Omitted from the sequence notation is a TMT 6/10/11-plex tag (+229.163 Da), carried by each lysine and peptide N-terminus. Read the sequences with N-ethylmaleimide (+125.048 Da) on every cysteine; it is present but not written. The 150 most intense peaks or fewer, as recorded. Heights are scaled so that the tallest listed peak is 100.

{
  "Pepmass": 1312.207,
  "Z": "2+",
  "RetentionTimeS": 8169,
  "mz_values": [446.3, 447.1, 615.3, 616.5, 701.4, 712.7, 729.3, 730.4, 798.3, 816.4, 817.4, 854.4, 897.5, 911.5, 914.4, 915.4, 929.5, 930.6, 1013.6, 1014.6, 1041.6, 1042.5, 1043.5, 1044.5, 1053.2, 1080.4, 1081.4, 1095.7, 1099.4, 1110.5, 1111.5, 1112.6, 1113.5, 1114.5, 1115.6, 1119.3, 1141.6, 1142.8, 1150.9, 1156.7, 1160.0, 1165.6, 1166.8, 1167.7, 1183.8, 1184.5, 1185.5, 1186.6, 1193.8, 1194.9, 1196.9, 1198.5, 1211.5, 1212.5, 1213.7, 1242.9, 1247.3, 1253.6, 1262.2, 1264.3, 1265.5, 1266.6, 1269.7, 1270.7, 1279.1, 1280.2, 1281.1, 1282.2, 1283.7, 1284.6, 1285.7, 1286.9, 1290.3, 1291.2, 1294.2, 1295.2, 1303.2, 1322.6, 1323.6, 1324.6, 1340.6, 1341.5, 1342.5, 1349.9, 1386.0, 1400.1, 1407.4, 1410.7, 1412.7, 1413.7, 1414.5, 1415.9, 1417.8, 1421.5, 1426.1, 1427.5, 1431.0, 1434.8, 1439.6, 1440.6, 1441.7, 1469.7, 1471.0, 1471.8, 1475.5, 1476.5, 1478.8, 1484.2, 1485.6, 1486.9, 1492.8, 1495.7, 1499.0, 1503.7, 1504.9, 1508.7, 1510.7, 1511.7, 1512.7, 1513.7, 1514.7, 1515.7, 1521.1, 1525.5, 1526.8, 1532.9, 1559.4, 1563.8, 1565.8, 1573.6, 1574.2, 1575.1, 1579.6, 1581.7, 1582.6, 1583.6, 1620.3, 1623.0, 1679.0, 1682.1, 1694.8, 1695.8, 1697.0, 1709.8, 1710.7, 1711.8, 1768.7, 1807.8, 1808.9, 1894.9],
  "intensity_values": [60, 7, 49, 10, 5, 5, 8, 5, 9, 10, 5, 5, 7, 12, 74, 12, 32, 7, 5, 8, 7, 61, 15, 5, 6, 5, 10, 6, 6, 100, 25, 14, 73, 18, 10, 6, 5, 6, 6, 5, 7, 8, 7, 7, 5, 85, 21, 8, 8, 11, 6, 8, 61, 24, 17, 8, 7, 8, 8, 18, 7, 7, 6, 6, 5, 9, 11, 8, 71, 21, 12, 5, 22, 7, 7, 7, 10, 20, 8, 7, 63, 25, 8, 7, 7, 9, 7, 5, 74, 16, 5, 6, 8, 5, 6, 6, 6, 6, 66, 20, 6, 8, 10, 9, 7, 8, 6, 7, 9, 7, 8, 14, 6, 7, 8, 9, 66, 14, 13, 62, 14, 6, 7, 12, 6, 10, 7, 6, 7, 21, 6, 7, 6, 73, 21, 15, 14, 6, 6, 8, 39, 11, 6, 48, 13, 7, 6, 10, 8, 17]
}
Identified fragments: 615.3 [y5] | 914.4 [y8 +PSD] | 1013.6 [y9 +V] | 1110.5 [y10 +P] | 1211.5 [y11 +T] | 1340.6 [y12 +E] | 1439.6 [y13 +V] | 1510.7 [y14 +A] | 1581.7 [y15 +A] | 1694.8 [y16 +L] | 1807.8 [y17 +L] | 1894.9 [y18 +S] | 446.3 [b2 +TD] | 729.3 [b4 +PW] | 816.4 [b5 +S] | 929.5 [b6 +L] | 1042.5 [b7 +L] | 1113.5 [b8 +A] | 1184.5 [b9 +A] | 1283.7 [b10 +V] | 1412.7 [b11 +E] | 1513.7 [b12 +T] | 1709.8 [b14 +PV] | 1322.6 [y12-H2O] | 1492.8 [y14-H2O] | 798.3 [b5-H2O] | 911.5 [b6-H2O] | 1095.7 [b8-H2O] | 1495.7 [b12-H2O] | 1303.2 [parent-H2O++] | 447.1 [b2 isotope] | 616.5 [y5 isotope] | 915.4 [y8 isotope] | 930.6 [b6 isotope] | 1043.5 [b7 isotope] | 1111.5 [y10 isotope] | 1114.5 [b8 isotope] | 1185.5 [b9 isotope] | 1212.5 [y11 isotope] | 1284.6 [b10 isotope] | 1341.5 [y12 isotope] | 1413.7 [b11 isotope] | 1440.6 [y13 isotope] | 1511.7 [y14 isotope] | 1514.7 [b12 isotope] | 1582.6 [y15 isotope] | 1695.8 [y16 isotope] | 1710.7 [b14 isotope] | 1808.9 [y17 isotope]
Peptide: TDPWSLLAAVETPVPSDLQAQR, probability 99%
Mods: only the fixed ones
Elemental formula: C114[13C]4H188N29[15N]O37
Monoisotopic mass: 2622.3856 Da
Intensity explained: 67%
Cleavages seen: 13 of 21
Precursor neutral mass: 2622.399 Da

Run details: The sample material stems from Mus musculus. The peptides result from digestion with trypsin. The fragmentation method was CID, and the measurements were made on LTQ Orbitrap Velos. MS2 resolution: low (0.5 m/z tolerance).